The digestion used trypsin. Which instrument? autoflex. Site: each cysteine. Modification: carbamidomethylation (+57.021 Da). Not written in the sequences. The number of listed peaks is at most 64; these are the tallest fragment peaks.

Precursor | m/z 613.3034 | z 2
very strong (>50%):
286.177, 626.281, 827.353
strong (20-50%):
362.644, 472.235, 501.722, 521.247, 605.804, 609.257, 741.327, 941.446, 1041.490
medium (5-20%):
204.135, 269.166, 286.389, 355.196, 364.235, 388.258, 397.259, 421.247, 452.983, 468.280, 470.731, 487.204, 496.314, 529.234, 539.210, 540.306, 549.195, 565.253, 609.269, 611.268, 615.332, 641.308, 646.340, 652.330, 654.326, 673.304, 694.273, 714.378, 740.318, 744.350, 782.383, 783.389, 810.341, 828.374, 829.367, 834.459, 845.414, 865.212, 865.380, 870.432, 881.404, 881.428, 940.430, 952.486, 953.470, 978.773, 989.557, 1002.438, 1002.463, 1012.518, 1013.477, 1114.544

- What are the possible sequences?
  ALTISNPHGCR, confident, 99%

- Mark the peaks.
  529.234 (y4), 626.281 (y5), 740.318 (y6), 827.353 (y7), 940.430 (y8), 470.731 (y8++), 1041.490 (y9), 521.247 (y9++), 286.177 (b3), 834.459 (b8), 609.257 (y5-NH3), 810.341 (y7-NH3), 468.280 (b5-H2O)

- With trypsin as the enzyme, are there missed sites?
  The peptide contains none.

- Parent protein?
  Interferon regulatory factor 5 (IRF5, Q13568), residues 263 to 273.